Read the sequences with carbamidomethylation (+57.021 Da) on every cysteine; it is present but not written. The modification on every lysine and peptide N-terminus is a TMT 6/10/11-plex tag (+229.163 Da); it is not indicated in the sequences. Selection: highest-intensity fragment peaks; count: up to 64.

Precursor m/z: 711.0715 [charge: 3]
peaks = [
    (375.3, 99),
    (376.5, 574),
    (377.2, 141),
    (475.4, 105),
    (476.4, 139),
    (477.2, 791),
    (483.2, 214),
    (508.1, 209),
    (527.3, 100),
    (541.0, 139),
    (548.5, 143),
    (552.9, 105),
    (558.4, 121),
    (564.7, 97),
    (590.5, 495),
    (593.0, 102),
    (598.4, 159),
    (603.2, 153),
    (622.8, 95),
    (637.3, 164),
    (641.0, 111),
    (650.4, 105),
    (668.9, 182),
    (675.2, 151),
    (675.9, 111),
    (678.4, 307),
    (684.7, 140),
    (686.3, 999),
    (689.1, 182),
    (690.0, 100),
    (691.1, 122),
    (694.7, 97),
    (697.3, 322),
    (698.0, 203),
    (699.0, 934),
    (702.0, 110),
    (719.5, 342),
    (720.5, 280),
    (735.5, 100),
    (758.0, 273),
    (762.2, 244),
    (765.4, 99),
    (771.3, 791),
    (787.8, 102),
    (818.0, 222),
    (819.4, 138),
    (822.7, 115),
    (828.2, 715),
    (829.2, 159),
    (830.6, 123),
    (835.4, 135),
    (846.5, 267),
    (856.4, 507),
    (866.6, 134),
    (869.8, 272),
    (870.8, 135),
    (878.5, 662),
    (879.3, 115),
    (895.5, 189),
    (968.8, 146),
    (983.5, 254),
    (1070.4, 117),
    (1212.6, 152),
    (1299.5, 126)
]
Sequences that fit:
#1 GGLTQPSINDSLEITK (confidence 99%)
Modified residues: only the fixed ones; Molecular formula: C87[13C]8H161N21[15N]2O31; Calculated mass: 2130.1938 Da; Precursor error: -0.5 ppm; Matched intensity: 44%; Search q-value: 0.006; Organism: Mus musculus
Matched peaks: 376.5 is y1; 477.2 is y2; 558.4 is b4; 590.5 is y3; 650.4 is b11^2; 675.2 is y10^2; 686.3 is b5; 698.0 is b12-H2O^2; 719.5 is y4; 765.4 is b6-H2O; 771.3 is b13^2; 787.8 is y12^2; 828.2 is b14^2; 878.5 is b15^2; 983.5 is b8; 1212.6 is b10; 1299.5 is b11

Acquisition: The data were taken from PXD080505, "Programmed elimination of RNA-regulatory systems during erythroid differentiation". Species in the dataset: Homo sapiens and Mus musculus. Sample details: material: sorted blood reticulocytes; method: TMT multiplexed, SPS-MS3 with FAIMS; fraction: BPRP fraction 05. Digestion protease: trypsin. The data were collected using CID fragmentation. Fragment tolerance: 0.5 m/z.